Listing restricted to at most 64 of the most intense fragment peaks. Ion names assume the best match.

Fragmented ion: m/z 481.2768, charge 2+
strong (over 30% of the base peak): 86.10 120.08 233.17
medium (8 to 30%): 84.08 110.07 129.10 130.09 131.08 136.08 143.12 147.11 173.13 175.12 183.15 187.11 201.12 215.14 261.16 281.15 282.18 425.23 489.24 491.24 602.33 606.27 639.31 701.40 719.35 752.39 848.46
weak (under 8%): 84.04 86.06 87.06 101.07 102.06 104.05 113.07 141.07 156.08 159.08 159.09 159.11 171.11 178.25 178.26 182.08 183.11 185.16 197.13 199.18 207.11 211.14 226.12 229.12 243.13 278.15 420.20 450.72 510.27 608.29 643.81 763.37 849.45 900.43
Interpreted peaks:
* 84.04 = immonium Q-NH3
* 86.10 = immonium L/I
* 101.07 = immonium Q
* 120.08 = immonium F
* 175.12 = y1+
* 233.17 = a2+
* 261.16 = b2+
* 602.33 = y5+
* 701.40 = y6+
* 848.46 = y7+
Interpretation: LFVADLQR, unlikely, 35%
Measured neutral mass: 960.539 Da

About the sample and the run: Sample: Homo sapiens. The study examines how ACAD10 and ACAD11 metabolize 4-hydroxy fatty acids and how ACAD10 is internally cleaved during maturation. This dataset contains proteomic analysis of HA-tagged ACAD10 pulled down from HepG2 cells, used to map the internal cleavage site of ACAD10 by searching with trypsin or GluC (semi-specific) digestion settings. Experimental condition: material: cell lysate affinity pull-down; extract: anti-HA pull-down. The protease used was trypsin. Instrument = Orbitrap Fusion Lumos; fragmentation = HCD.